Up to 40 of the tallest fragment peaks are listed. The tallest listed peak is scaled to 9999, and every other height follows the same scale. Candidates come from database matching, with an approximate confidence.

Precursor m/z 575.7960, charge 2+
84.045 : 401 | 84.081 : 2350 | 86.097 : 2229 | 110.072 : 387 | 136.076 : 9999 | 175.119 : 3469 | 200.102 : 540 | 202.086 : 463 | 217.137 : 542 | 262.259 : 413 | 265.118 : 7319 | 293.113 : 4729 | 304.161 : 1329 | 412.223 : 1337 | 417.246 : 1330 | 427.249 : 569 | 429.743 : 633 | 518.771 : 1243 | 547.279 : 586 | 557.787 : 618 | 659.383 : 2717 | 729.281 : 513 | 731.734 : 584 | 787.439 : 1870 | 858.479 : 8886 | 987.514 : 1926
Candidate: YEAQK[GG]LER (99%)
Formula: C49H79N15O17
Theoretical neutral mass: 1149.5778 Da
Error: -0.3 ppm
Matched intensity: 83%
Bonds covered: 7 of 7
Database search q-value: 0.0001
Protein match: Cytosolic acyl coenzyme A thioester hydrolase (Acot7, Q91V12)
Protein's organism: Mus musculus
Marked peaks:
84.05,immonium E-H2O
86.10,immonium L/I
136.08,immonium Y
175.12,y1
200.10,internal AQ
265.12,a2
293.11,b2
304.16,y2
417.25,y3
429.74,y6 2+
659.38,y4
787.44,y5
858.48,y6
987.51,y7

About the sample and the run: organism=Mus musculus. Recorded for this sample: material: macrophages; treatment: lipopolysaccharide; extract: K-ε-GG ubiquitin remnant peptide enrichment. Enzymatic digestion was performed using trypsin. These are HCD spectra acquired on Q Exactive.